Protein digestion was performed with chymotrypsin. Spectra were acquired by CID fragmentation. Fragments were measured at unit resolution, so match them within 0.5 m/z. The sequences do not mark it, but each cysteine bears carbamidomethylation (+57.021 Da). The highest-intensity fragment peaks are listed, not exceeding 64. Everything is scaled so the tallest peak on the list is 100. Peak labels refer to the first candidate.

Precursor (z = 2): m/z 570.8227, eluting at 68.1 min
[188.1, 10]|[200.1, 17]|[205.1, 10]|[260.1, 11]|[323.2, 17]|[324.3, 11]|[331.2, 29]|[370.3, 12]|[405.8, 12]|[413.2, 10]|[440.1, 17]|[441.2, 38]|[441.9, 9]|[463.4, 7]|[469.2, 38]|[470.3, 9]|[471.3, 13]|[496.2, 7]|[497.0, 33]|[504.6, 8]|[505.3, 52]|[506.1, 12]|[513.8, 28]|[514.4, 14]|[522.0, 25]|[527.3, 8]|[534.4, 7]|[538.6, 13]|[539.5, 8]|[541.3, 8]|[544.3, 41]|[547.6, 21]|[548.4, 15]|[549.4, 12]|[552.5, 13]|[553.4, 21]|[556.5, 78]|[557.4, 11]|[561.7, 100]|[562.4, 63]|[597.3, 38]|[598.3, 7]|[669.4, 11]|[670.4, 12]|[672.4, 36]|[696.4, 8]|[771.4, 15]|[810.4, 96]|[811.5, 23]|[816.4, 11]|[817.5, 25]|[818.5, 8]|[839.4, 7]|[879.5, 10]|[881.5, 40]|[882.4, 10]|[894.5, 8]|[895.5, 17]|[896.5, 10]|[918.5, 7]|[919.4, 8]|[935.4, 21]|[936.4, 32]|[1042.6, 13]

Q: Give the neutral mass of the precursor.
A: The neutral mass is 1139.631 Da, from (m/z − 1.00728) × 2.

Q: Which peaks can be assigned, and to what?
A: {"260.1": "y2", "331.2": "y3", "544.3": "y6", "672.4": "y7", "771.4": "y8", "370.3": "b3", "469.2": "b4", "597.3": "b5", "810.4": "b8", "881.5": "b9", "413.2": "y4-NH3", "527.3": "y6-NH3", "561.7": "precursor-H2O++", "598.3": "b5 13C", "811.5": "b8 13C"}

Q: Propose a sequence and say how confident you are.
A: QLQVQGGVAQL
Probability correct: 0.98

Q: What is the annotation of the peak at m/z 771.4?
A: m/z 771.4, ion y8, the last 8 residues (VQGGVAQL), charge 1+.